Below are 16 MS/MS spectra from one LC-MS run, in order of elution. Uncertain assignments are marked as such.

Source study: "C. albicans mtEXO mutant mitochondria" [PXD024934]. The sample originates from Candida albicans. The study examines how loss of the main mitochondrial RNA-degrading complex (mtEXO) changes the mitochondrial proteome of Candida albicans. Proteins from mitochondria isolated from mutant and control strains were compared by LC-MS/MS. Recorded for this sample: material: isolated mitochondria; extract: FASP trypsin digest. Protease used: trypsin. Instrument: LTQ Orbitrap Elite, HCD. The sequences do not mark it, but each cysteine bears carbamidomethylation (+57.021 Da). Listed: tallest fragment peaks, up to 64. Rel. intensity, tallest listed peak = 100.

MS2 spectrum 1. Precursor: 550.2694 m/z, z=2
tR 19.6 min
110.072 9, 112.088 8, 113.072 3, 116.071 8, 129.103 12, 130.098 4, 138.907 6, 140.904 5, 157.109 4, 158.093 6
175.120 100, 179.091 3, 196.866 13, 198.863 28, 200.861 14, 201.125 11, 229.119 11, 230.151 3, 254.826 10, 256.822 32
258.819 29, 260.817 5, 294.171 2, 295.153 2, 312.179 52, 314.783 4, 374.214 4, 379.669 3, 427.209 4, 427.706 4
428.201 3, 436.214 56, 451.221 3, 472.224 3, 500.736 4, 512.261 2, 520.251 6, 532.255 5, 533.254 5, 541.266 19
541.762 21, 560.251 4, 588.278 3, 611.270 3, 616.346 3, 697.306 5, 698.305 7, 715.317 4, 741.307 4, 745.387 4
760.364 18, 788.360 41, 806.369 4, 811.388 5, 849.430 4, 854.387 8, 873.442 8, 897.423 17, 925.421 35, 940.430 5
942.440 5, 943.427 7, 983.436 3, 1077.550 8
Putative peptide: no peptide assigned

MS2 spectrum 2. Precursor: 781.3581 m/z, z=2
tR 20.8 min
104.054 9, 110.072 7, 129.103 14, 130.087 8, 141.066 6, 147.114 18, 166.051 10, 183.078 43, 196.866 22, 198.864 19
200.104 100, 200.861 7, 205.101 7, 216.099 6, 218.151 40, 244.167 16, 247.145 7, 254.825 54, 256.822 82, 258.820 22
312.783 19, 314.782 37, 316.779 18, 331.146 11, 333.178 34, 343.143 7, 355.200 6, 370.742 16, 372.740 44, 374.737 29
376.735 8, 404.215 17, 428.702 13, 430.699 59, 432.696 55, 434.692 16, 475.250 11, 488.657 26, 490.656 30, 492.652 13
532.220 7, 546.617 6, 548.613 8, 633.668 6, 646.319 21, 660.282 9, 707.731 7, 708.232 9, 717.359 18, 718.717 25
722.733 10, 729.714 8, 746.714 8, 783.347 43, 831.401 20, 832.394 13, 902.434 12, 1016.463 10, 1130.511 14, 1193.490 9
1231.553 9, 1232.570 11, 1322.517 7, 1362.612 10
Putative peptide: AQMTNNANAGNAAN[+0.9840]AK
Chance of being right: 99%
Fragment assignments:
- 147.11: y_1
- 218.15: y_2
- 333.18: y_3
- 404.22: y_4
- 475.25: y_5
- 646.32: y_7
- 717.36: y_8
- 831.40: y_9
- 902.43: y_10
- 1130.51: y_12
- 1231.55: y_13
- 1362.61: y_14
- 200.10: b_2
- 331.15: b_3
- 660.28: b_6
- 129.10: y_1-H2O
- 130.09: y_1-NH3
- 183.08: b_2-NH3
- 104.05: M immonium

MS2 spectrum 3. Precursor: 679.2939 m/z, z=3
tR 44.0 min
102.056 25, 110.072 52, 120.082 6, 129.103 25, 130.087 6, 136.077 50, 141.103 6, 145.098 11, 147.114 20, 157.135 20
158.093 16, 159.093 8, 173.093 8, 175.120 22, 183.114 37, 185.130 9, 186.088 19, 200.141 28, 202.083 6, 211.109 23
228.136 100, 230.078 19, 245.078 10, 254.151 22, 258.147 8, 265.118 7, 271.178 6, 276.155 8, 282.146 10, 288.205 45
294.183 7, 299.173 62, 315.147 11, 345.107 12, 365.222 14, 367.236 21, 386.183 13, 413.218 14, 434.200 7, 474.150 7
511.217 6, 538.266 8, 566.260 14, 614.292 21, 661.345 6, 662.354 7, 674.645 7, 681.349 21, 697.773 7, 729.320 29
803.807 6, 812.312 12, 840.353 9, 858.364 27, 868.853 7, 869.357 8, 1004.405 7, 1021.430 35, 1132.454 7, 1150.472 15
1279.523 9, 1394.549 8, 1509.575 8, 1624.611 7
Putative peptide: LNALNDDEEYEDSNHEK selected as M+1
Chance of being right: 99%
Fragment assignments:
- 147.11: y_1
- 276.16: y_2
- 413.22: y_3
- 614.29: y_5
- 729.32: y_6
- 858.36: y_7
- 1021.43: y_8
- 511.22: y_8²⁺
- 1150.47: y_9
- 1279.52: y_10
- 1394.55: y_11
- 697.77: y_11²⁺
- 1509.58: y_12
- 812.31: y_13²⁺
- 868.85: y_14²⁺
- 228.14: b_2
- 299.17: b_3
- 129.10: y_1-H2O
- 130.09: y_1-NH3
- 258.15: y_2-H2O
- 840.35: y_7-H2O
- 1004.41: y_8-NH3
- 1132.45: y_9-H2O
- 211.11: b_2-NH3
- 282.15: b_3-NH3
- 200.14: a_2
- 271.18: a_3
- 157.14: int(AL-CO)
- 158.09: int(NA-CO)
- 185.13: int(AL)
- 186.09: int(NA)
- 202.08: int(SN)
- 230.08: int(ND)
- 245.08: int(DE)
- 345.11: int(NDD)
- 474.15: int(NDDE)
- 102.06: E immonium
- 110.07: H immonium
- 136.08: Y immonium
- 869.36: y_14²⁺+i

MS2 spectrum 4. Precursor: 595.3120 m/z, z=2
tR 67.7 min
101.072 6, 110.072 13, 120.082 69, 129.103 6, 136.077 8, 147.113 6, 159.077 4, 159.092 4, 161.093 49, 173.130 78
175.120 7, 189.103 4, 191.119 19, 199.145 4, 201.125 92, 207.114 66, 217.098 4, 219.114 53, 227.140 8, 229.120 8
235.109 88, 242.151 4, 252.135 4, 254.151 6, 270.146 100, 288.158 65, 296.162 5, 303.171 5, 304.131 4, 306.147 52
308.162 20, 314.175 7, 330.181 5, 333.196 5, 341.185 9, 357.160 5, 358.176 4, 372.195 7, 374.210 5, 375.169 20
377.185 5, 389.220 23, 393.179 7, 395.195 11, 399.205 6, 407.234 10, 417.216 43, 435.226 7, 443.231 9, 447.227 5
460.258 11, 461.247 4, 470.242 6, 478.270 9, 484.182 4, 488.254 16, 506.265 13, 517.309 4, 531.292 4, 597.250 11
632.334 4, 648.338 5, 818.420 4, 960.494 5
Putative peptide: VEAAWDAVATR selected as M+1
Chance of being right: 30%
Fragment assignments:
- 175.12: y_1
- 517.31: y_5
- 632.33: y_6
- 818.42: y_7
- 960.49: y_9
- 229.12: b_2
- 330.18: y_3-NH3
- 308.16: y_6-NH3²⁺
- 201.13: a_2
- 159.09: W immonium

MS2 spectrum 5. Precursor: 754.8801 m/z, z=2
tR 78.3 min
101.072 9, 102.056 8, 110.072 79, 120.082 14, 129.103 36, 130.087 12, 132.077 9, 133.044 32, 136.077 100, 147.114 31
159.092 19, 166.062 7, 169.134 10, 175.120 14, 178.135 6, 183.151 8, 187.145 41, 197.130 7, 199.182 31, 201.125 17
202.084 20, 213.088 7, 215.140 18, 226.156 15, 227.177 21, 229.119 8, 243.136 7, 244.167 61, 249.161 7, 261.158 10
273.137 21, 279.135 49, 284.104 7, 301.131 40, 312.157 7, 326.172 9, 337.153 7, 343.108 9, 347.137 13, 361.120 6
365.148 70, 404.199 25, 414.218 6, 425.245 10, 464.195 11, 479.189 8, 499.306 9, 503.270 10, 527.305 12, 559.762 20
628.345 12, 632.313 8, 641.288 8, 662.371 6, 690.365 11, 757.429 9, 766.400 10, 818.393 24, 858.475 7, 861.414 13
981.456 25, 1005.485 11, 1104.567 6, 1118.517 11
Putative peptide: LLYHYWEVCPK selected as M+1
Chance of being right: 99%
Fragment assignments:
- 147.11: y_1
- 244.17: y_2
- 404.20: y_3
- 503.27: y_4
- 632.31: y_5
- 818.39: y_6
- 981.46: y_7
- 1118.52: y_8
- 559.76: y_8²⁺
- 641.29: y_9²⁺
- 227.18: b_2
- 527.31: b_4
- 690.37: b_5
- 1005.49: b_7
- 1104.57: b_8
- 129.10: y_1-H2O
- 130.09: y_1-NH3
- 226.16: y_2-H2O
- 199.18: a_2
- 499.31: a_4
- 662.37: a_5
- 201.13: int(EV-CO)
- 229.12: int(EV)
- 273.14: int(YH-CO)
- 301.13: int(YH)
- 414.22: int(LYH)
- 464.20: int(YHY)
- 102.06: E immonium
- 110.07: H immonium
- 133.04: C(cam) immonium
- 136.08: Y immonium
- 159.09: W immonium

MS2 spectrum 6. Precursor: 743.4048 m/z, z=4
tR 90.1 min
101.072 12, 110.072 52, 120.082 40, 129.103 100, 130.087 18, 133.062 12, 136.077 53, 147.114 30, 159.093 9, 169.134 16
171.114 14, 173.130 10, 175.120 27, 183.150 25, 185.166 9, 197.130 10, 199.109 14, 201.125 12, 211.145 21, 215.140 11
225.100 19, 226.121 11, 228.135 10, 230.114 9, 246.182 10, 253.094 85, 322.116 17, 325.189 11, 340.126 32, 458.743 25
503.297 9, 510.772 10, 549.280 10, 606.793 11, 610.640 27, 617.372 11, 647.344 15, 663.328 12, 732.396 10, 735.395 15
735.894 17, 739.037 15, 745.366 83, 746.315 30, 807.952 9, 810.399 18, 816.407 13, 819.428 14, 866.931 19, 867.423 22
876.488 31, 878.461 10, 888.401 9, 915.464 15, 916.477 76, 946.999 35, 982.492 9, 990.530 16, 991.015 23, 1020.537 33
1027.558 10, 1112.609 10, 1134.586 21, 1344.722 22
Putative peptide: KAHEHGFKPLELNIKDPVPSDIEISR selected as M+1
Chance of being right: 90%
Fragment assignments:
- 175.12: y_1
- 617.37: y_5
- 732.40: y_6
- 819.43: y_7
- 916.48: y_8
- 458.74: y_8²⁺
- 1112.61: y_10
- 878.46: y_23³⁺
- 807.95: b_14²⁺
- 1027.56: b_18²⁺
- 110.07: H immonium
- 120.08: F immonium

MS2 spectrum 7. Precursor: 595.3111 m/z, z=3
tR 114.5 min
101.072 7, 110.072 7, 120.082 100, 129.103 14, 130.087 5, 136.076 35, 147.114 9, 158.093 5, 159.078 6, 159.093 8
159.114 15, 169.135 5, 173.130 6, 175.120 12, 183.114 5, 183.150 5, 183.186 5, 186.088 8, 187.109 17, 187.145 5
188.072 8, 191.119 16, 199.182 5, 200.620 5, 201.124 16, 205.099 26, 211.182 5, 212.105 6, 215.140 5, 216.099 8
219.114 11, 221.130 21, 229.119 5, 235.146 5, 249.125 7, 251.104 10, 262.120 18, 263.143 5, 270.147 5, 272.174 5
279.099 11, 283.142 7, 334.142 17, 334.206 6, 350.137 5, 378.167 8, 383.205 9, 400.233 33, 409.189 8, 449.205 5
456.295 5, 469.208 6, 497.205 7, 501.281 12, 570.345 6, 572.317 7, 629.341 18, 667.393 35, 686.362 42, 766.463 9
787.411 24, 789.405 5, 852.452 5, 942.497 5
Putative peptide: FADYVISSLTGGATPAGR selected as M+1
Chance of being right: 99%
Fragment assignments:
- 175.12: y_1
- 400.23: y_4
- 200.62: y_4²⁺
- 501.28: y_5
- 572.32: y_6
- 629.34: y_7
- 686.36: y_8
- 787.41: y_9
- 219.11: b_2
- 334.14: b_3
- 497.21: b_4
- 158.09: y_1-NH3
- 383.21: y_4-NH3
- 191.12: a_2
- 469.21: a_4
- 159.08: int(TG)
- 173.13: int(IS-CO)
- 183.11: int(IS-H2O)
- 186.09: int(GGA)
- 187.15: int(LT-CO)
- 201.12: int(IS)
- 215.14: int(LT)
- 216.10: int(TGG)
- 251.10: int(DY-CO)
- 270.15: int(ATP)
- 279.10: int(DY)
- 350.14: int(ADY)
- 378.17: int(DYV)
- 449.21: int(ADYV)
- 120.08: F immonium
- 136.08: Y immonium

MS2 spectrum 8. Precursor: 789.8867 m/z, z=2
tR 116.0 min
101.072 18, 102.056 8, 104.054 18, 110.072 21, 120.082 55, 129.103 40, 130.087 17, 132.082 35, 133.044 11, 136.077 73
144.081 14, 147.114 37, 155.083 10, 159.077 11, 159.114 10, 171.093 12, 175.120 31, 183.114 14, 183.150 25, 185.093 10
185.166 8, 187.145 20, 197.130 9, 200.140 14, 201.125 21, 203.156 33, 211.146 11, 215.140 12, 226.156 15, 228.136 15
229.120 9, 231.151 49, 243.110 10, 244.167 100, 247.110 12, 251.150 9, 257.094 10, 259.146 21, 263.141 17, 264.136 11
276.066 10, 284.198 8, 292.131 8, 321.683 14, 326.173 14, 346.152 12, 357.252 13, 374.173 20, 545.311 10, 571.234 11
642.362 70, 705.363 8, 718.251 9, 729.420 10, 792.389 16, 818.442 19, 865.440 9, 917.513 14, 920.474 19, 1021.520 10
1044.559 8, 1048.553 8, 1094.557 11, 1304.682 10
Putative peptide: none found

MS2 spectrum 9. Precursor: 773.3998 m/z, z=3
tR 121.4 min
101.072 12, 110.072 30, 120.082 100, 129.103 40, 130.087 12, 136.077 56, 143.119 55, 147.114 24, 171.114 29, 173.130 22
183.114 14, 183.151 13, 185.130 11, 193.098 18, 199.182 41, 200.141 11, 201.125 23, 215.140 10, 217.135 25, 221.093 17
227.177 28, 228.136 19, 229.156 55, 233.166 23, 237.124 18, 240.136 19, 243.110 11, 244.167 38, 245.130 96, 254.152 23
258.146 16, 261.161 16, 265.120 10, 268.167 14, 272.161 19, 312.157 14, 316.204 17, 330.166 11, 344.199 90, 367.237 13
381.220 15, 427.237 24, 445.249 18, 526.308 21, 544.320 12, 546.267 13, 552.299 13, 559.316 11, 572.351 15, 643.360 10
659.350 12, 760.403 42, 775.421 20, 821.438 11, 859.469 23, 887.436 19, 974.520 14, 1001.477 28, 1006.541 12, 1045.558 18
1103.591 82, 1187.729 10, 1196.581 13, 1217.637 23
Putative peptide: GITYNQPLGLFINN[+0.9840]EYVHPK
Chance of being right: 85%
Fragment assignments:
- 147.11: y_1
- 244.17: y_2
- 643.36: y_5
- 887.44: y_7
- 1001.48: y_8
- 821.44: y_14²⁺
- 171.11: b_2
- 272.16: b_3
- 129.10: y_1-H2O
- 130.09: y_1-NH3
- 254.15: b_3-H2O
- 143.12: a_2
- 268.17: int(PLG)
- 101.07: Q immonium
- 110.07: H immonium
- 120.08: F immonium
- 136.08: Y immonium

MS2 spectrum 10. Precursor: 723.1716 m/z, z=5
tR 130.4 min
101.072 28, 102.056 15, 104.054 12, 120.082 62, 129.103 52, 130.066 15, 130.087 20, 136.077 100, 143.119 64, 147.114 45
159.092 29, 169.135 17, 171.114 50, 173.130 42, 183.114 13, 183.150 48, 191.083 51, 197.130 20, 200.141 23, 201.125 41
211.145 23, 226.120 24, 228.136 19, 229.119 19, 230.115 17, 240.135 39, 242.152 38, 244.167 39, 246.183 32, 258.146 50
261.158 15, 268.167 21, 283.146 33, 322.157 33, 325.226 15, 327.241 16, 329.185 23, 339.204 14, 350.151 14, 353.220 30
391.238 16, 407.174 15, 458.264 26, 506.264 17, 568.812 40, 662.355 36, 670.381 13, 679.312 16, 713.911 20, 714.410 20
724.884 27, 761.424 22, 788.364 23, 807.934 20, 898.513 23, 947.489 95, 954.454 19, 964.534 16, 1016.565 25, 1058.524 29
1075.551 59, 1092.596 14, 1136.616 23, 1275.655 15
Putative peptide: YWGAPIPIIHCHDCGPVAVPDKDLPVMLPDVK selected as M+2
Chance of being right: 60%
Fragment assignments:
- 147.11: y_1
- 246.18: y_2
- 458.26: y_4
- 898.51: y_8
- 350.15: b_2
- 407.17: b_3
- 129.10: y_1-H2O
- 130.09: y_1-NH3
- 322.16: a_2
- 104.05: M immonium
- 136.08: Y immonium
- 159.09: W immonium

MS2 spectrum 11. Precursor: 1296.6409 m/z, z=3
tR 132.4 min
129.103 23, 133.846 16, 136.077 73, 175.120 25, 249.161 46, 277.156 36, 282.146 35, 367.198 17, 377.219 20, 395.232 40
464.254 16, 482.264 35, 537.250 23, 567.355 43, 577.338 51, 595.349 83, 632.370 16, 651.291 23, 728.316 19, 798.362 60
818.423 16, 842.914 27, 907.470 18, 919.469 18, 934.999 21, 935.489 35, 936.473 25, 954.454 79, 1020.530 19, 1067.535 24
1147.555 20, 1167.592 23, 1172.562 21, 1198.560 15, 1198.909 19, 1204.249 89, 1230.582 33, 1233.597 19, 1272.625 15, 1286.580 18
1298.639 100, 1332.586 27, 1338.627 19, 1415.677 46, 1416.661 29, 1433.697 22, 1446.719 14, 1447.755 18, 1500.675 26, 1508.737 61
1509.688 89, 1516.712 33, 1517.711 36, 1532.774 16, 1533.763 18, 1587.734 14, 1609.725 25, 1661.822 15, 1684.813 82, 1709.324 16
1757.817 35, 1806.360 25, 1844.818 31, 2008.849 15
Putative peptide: LYPPSISIPNEPDKIQSYCPATGQYLGVFNCTTR selected as M+1
Chance of being right: 75%
Could also be: LYPPSISIPN[+0.9840]EPDKIQSYCPATGQYLGVFNCTTR (prob. 15%)
Fragment assignments (best match):
- 175.12: y_1
- 377.22: y_3
- 537.25: y_4
- 651.29: y_5
- 798.36: y_6
- 954.45: y_8
- 1067.54: y_9
- 1230.58: y_10
- 1415.68: y_12
- 1516.71: y_13
- 1587.73: y_14
- 1684.81: y_15
- 842.91: y_15²⁺
- 1844.82: y_16
- 1338.63: y_23²⁺
- 1204.25: y_32³⁺
- 277.16: b_2
- 1806.36: b_32²⁺
- 249.16: a_2
- 282.15: int(PPS)
- 395.23: int(PPSI)
- 482.26: int(PPSIS)
- 595.35: int(PPSISI)
- 136.08: Y immonium
- 1517.71: y_13+i

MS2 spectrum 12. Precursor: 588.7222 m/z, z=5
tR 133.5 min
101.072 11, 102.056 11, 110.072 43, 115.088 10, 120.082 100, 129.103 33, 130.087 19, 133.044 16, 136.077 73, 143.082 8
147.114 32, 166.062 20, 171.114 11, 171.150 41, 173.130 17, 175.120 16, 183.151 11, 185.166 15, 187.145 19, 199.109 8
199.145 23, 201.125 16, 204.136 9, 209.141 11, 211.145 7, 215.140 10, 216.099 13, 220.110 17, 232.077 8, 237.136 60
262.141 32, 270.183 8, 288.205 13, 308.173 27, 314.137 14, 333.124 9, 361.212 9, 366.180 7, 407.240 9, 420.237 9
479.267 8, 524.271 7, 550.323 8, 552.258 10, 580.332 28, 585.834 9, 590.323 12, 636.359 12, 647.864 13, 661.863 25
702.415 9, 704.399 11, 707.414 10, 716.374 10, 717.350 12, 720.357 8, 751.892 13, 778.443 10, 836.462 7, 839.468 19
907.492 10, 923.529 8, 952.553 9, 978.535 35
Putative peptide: VHAVTKPLPTDYIACTAFLHDLLVDK selected as M+2
Chance of being right: 99%
Fragment assignments:
- 147.11: y_1
- 262.14: y_2
- 361.21: y_3
- 839.47: y_7
- 420.24: y_7²⁺
- 952.55: y_8
- 585.83: y_10²⁺
- 636.36: y_11²⁺
- 716.37: y_12²⁺
- 751.89: y_13²⁺
- 237.14: b_2
- 308.17: b_3
- 407.24: b_4
- 580.33: b_11²⁺
- 661.86: b_12²⁺
- 129.10: y_1-H2O
- 130.09: y_1-NH3
- 209.14: a_2
- 171.11: int(AV)
- 173.13: int(VT-CO)
- 183.15: int(PL-CO)
- 199.11: int(PT)
- 201.13: int(VT)
- 211.15: int(PL)
- 232.08: int(AC)
- 314.14: int(PTD)
- 333.12: int(ACT)
- 366.18: int(LHD)
- 479.27: int(LHDL)
- 110.07: H immonium
- 120.08: F immonium
- 133.04: C(cam) immonium
- 136.08: Y immonium

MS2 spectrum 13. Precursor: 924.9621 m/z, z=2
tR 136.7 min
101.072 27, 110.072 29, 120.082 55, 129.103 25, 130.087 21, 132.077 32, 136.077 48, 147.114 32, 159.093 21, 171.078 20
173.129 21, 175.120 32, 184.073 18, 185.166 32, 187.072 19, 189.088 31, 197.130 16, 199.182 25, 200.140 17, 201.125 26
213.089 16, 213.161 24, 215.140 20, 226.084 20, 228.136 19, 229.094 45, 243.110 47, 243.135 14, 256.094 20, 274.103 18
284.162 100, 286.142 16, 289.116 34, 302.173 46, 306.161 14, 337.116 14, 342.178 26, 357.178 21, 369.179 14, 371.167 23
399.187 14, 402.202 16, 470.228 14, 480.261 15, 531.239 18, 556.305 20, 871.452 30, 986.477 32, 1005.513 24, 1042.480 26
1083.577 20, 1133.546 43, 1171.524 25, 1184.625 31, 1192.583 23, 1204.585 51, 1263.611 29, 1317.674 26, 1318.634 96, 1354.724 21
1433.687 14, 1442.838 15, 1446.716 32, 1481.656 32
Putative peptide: TSLIDPDTPEDALFWK selected as M+1
Chance of being right: 85%
Fragment assignments:
- 147.11: y_1
- 480.26: y_3
- 1005.51: y_8
- 1318.63: y_11
- 189.09: b_2
- 302.17: b_3
- 129.10: y_1-H2O
- 130.09: y_1-NH3
- 171.08: b_2-H2O
- 284.16: b_3-H2O
- 120.08: F immonium
- 159.09: W immonium

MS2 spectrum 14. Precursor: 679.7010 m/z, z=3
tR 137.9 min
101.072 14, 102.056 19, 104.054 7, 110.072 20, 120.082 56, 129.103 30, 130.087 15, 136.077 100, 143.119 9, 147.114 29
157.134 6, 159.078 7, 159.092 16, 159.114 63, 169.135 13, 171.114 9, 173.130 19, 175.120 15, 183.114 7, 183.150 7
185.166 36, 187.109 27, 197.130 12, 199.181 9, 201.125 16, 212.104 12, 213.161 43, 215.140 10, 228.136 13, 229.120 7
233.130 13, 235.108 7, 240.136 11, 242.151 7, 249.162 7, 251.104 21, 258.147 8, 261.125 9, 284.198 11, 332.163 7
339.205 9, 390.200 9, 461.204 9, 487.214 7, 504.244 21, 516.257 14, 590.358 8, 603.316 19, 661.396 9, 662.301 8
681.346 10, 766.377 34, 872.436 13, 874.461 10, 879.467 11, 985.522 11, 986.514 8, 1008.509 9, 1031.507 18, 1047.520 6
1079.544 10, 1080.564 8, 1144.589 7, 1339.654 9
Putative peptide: SVIGLLNPYAEIYVNNEK selected as M+1
Chance of being right: 98%
Fragment assignments:
- 147.11: y_1
- 390.20: y_3
- 504.24: y_4
- 603.32: y_5
- 766.38: y_6
- 879.47: y_7
- 1008.51: y_8
- 1079.54: y_9
- 1339.65: y_11
- 187.11: b_2
- 129.10: y_1-H2O
- 130.09: y_1-NH3
- 258.15: y_2-H2O
- 487.21: y_4-NH3
- 339.21: b_4-H2O
- 159.11: a_2
- 284.20: int(IGL)
- 332.16: int(PYA)
- 461.20: int(PYAE)
- 102.06: E immonium
- 136.08: Y immonium

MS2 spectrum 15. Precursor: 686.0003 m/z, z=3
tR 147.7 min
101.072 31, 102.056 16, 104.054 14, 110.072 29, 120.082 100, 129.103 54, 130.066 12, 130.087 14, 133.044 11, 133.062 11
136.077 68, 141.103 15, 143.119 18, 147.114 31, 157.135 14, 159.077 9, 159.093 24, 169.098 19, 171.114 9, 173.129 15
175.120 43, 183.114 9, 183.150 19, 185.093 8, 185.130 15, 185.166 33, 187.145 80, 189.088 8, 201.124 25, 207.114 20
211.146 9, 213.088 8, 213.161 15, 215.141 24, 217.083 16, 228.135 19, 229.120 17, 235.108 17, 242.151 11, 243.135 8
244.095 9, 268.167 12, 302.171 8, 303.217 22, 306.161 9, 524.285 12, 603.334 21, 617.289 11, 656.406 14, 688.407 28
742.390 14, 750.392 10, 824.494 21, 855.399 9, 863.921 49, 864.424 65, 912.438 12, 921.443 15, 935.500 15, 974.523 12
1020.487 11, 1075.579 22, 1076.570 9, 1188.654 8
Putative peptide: TLDPIWNESVEFPMISR, carrying a sodium ion in place of a proton (+21.982 Da) at an undetermined site
Chance of being right: 40%
Fragment assignments:
- 175.12: y_1
- 603.33: y_5
- 302.17: y_5²⁺
- 863.92: y_14²⁺
- 921.44: y_15²⁺
- 215.14: b_2
- 912.44: y_15-H2O²⁺
- 187.15: a_2
- 102.06: E immonium
- 104.05: M immonium
- 120.08: F immonium
- 159.09: W immonium
- 864.42: y_14²⁺+i

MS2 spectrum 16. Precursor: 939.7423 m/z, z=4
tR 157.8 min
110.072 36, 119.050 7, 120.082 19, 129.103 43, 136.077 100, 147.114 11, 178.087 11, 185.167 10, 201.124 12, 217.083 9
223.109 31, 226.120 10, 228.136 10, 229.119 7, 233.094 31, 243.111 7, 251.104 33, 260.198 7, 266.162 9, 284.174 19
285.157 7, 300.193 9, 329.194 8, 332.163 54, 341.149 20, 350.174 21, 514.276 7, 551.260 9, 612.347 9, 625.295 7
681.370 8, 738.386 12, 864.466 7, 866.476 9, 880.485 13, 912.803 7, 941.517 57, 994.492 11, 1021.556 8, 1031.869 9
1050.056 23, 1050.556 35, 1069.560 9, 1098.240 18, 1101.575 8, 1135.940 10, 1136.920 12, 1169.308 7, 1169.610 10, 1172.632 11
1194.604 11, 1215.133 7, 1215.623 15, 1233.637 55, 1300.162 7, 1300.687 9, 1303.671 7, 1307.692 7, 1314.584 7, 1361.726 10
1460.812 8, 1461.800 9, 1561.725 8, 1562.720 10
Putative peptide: YSVLSLIDGAHGIGCIPQDLGNLKPDFYVTNLHK selected as M+1
Chance of being right: 80%
Could also be: YSVLSLIDGAHGIGCIPQDLGN[+0.9840]LKPDFYVTNLHK (prob. 5%)
Fragment assignments (best match):
- 147.11: y_1
- 284.17: y_2
- 612.35: y_5
- 1021.56: y_8
- 1233.64: y_10
- 1361.73: y_11
- 681.37: y_11²⁺
- 1050.06: y_18²⁺
- 1215.13: y_21²⁺
- 1300.16: y_23²⁺
- 912.80: y_24³⁺
- 1098.24: y_30³⁺
- 1135.94: y_31³⁺
- 251.10: b_2
- 350.17: b_3
- 129.10: y_1-H2O
- 266.16: y_2-H2O
- 1215.62: y_10-H2O
- 233.09: b_2-H2O
- 332.16: b_3-H2O
- 223.11: a_2
- 201.12: int(LS)
- 226.12: int(PQ)
- 228.14: int(NL)
- 229.12: int(ID)
- 285.16: int(LGN)
- 300.19: int(SVL)
- 341.15: int(PQD)
- 625.30: int(PQDLGN)
- 110.07: H immonium
- 120.08: F immonium
- 136.08: Y immonium
- 1050.56: y_18²⁺+i